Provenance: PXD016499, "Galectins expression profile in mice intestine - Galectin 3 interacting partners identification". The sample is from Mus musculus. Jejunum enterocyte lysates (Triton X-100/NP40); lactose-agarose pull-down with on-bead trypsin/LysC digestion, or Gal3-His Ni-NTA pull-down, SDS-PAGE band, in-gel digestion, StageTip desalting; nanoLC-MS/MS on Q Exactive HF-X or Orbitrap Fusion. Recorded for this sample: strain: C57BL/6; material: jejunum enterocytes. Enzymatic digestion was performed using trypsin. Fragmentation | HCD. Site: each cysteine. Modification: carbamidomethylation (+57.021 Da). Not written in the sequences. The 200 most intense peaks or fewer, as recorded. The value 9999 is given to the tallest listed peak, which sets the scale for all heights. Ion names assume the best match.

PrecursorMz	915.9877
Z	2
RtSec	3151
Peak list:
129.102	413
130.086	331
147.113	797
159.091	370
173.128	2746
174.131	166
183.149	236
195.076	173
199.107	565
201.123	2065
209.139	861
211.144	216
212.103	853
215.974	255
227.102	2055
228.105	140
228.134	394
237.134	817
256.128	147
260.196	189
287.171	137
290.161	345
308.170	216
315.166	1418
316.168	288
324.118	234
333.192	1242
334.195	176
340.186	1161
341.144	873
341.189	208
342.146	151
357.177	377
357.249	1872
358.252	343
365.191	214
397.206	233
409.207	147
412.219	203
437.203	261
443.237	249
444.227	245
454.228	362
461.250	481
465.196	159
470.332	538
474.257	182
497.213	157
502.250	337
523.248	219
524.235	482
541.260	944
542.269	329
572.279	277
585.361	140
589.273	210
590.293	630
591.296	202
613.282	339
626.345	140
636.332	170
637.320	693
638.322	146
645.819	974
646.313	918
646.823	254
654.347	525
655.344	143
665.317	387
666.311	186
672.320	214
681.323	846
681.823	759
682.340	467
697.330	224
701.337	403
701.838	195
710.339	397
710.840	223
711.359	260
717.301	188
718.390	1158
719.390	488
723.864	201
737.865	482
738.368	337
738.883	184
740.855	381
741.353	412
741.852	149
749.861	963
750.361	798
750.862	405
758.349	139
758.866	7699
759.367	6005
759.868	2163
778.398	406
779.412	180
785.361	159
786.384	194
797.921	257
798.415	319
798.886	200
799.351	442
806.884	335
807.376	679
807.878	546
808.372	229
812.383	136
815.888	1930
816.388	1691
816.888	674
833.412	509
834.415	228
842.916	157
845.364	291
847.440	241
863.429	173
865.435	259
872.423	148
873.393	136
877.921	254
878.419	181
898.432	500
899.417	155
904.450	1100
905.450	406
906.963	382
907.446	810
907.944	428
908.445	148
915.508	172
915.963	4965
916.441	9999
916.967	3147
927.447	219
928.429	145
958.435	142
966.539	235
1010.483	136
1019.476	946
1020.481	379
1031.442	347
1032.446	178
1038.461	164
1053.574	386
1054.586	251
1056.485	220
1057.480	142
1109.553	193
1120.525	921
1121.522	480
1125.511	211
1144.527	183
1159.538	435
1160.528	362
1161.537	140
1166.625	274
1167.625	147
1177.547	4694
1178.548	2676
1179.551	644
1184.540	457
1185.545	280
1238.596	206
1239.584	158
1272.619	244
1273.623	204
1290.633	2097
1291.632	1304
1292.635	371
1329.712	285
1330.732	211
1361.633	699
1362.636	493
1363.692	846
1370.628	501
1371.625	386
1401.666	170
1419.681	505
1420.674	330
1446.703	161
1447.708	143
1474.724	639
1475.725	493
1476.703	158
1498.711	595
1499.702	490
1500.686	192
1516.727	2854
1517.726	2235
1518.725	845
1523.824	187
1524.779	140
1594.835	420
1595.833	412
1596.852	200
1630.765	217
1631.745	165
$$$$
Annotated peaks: 147.113 y1 +K, 260.196 y2 +L, 357.249 y3 +P, 470.332 y4 +I, 585.361 y5 +D, 966.539 y8 +PFH, 1053.574 y9 +S, 1329.712 y11 +YI, 1594.835 y14 +AGH, 797.921 y14^2, 237.134 b2 +HV, 308.170 b3 +A, 365.191 b4 +G, 502.250 b5 +H, 665.317 b6 +Y, 778.398 b7 +I, 865.435 b8 +S, 1109.553 b10 +PF, 1361.633 b12 +HD, 681.323 b12^2, 1474.724 b13 +I, 737.865 b13^2, 786.384 b14^2 +P, 129.102 y1-H2O, 130.086 y1-NH3, 290.161 b3-H2O, 672.320 b12-H2O^2, 209.139 a2, 474.257 a5, 637.320 a6, 358.252 y3 13C, 638.322 a6 13C, 681.823 b12^2 13C, 738.368 b13^2 13C, 1054.586 y9 13C, 1362.636 b12 13C, 1475.725 b13 13C, 1595.833 y14 13C
Possible sequences:
* HVAGHYISPFHDIPLK: 99%
Modified residues: none
Formula: C87H127N23O21
Calculated mass: 1829.9577 Da
Mass error: +1.7 ppm
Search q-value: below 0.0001
Protein match: Inorganic pyrophosphatase 2, mitochondrial (Ppa2, Q91VM9)
Protein's organism: Mus musculus
Measured neutral mass: 1829.961 Da
Order not shown by the fragments: H1-V2, P9-F10